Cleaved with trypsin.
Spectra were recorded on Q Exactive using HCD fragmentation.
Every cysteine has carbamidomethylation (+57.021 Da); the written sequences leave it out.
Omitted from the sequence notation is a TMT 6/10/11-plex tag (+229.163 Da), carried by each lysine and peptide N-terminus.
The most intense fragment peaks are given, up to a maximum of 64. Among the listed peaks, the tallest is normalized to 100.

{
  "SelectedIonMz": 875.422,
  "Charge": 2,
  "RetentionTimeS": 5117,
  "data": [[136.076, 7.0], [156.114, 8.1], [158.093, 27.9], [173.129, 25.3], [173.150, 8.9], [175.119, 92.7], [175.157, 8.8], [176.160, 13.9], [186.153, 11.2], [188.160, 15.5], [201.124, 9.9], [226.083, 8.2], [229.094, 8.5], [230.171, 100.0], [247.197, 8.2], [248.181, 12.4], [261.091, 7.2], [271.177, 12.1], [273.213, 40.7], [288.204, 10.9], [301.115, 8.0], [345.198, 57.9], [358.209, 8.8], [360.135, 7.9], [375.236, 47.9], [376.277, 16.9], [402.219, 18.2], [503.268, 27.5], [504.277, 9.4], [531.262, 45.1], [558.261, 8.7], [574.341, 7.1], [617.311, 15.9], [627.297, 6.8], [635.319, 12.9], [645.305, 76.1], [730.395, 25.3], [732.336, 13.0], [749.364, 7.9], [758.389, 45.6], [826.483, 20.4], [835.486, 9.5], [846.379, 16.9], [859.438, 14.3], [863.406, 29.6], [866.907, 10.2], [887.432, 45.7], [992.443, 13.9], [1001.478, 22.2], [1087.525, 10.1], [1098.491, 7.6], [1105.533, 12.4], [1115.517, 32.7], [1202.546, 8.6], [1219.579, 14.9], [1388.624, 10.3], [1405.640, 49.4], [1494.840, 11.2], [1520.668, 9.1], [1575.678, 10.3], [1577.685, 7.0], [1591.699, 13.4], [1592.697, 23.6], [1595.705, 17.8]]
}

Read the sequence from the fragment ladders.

The neutral mass calculated from the precursor m/z 875.422 and charge 2+ is 1748.829 Da.

y ladder from the C-terminus, baseline water + proton = 19.018:
y1 175.119: +156.101 = R
y2 288.204: +113.085 = L/I
y3 375.236: +87.032 = S
y4 504.277: +129.041 = E
y5 635.319: +131.042 = M
y6 749.364: +114.045 = N
y7 863.406: +114.042 = N
y8 992.443: +129.037 = E
y9 1105.533: +113.090 = L/I
y10 1219.579: +114.046 = N
y? 1405.640: +186.061 = a gap that may be W, or A + D, or E + G (this step gives no order)
Gap between the last y ion and the whole peptide (MH+): 344.20 = D with the terminal +229.16

b-ion series, N-terminus onward, starting at 1.007 (a proton):
b1 345.198: +344.191 = D with the terminal +229.16
b2 402.219: +57.021 = G
b3 531.262: +129.043 = E
b4 645.305: +114.043 = N
b5 758.389: +113.084 = L/I
b6 887.432: +129.043 = E
b7 1001.478: +114.046 = N
b8 1115.517: +114.039 = N

Matched peptide: DGENLENNMESLR. Calculated mass: 1748.820 Da. The ladders do not distinguish L from I.

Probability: 0.99
What each peak is:
ion	m/z
y1-NH3	158.093
int. SL-CO	173.129
y1	175.119
int. SL	201.124
int. NN	229.094
tag ion	230.171
int. ME	261.091
y2-NH3	271.177
y2	288.204
int. GEN	301.115
b1	345.198
y3-NH3	358.209
int. NNM	360.135
y3	375.236
b2	402.219
a3	503.268
y4	504.277
b3	531.262
y5-H2O	617.311
b4-H2O	627.297
y5	635.319
b4	645.305
a5	730.395
y6-NH3	732.336
y6	749.364
b5	758.389
y7-NH3	846.379
a6	859.438
y7	863.406
precursor-NH3++	866.907
b6	887.432
y8	992.443
b7	1001.478
y9-H2O	1087.525
b8-NH3	1098.491
y9	1105.533
b8	1115.517
y10-NH3	1202.546
y10	1219.579
y12-NH3	1388.624
y12	1405.640